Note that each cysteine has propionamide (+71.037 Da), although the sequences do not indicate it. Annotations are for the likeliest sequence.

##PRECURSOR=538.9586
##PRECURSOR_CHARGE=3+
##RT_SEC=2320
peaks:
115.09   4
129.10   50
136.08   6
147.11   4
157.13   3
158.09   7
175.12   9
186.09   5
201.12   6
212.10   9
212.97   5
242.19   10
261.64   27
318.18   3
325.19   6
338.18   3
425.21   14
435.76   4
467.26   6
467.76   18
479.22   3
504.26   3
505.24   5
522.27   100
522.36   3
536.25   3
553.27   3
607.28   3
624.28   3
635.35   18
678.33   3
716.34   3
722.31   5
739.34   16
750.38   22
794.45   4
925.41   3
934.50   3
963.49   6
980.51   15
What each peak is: y4 522.27; y4++ 261.64; y6 750.38; y5 635.35; b10 980.51; y3 425.21; b2 242.19; y1 175.12; PN internal 212.10; y1-NH3 158.09; imm(Y) 136.08; PNL internal 325.19; b10-NH3 963.49; y4-NH3 505.24; b8 794.45; PNLGNG internal 553.27; y4-H2O 504.26; y5++ 318.18; y2 338.18
Candidate: LKPNLGNGADLPSYR (confidence 0.98)
Elemental formula: C71H115N21O22
Theoretical neutral mass: 1613.8526 Da
Error: +0.9 ppm
Matched intensity: 64%
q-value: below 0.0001
Organism: Bos taurus

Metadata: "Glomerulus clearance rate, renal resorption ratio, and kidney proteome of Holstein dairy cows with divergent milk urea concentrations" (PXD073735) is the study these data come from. Derived from Bos taurus. Recorded for this sample: strain: German Holstein; material: kidney cortex and medulla; medium: total mixed ration, 15% crude protein. Digest: trypsin. The mass spectrometer was Q Exactive HF.